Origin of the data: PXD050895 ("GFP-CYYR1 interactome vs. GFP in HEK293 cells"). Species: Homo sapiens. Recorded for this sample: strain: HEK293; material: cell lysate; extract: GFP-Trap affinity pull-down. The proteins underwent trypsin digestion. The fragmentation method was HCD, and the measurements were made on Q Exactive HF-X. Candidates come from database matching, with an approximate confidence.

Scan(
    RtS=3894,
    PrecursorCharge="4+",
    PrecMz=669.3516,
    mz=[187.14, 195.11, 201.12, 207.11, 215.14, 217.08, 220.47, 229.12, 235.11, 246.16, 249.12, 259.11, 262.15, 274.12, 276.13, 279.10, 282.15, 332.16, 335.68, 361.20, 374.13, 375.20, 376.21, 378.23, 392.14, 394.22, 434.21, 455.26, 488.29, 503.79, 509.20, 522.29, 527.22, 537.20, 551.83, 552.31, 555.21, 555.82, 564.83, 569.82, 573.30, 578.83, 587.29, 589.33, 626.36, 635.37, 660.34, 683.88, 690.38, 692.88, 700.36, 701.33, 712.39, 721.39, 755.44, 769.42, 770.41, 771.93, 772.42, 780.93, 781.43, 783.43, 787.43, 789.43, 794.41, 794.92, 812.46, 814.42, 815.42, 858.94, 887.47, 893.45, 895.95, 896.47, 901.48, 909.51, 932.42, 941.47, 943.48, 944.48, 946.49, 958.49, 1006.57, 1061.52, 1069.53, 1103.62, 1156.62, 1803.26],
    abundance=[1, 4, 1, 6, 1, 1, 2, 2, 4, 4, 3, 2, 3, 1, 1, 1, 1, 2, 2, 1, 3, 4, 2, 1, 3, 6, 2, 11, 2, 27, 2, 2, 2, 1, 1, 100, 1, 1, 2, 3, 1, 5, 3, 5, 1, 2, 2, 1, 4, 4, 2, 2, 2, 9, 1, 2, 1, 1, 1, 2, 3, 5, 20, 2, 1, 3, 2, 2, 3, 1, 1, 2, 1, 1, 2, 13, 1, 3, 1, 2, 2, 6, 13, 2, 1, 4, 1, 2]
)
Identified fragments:
246.16: y2
375.20: y3
394.22: y7^2+
488.29: y4
522.29: b10^2+
569.82: b11-H2O^2+
578.83: b11^2+
589.33: y5
626.36: b12-H2O^2+
635.37: b12^2+
683.88: b13-H2O^2+
690.38: y6
692.88: b13^2+
712.39: b14-H2O^2+
721.39: b14^2+
769.42: y7-H2O
770.41: y7-NH3
787.43: y7
794.92: b15^2+
887.47: b17^2+
901.48: y8
941.47: y9-NH3
944.48: b18^2+
958.49: y9
1069.53: y10-NH3
Likeliest peptide: ETAKRPVGGFLLDGFQGNPTTLEAR
How sure: 99%
Backbone bonds with an ion: 14 of 24
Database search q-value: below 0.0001
Protein match: Queuine tRNA-ribosyltransferase accessory subunit 2 (QTRT2, Q9H974)
Organism: Homo sapiens
Likely co-fragmented peptide: EFDYLPPVDSR (2+, m/z 669.32): y2 262.15, b4 555.21, y5 573.30, y7 783.43, y9 1061.52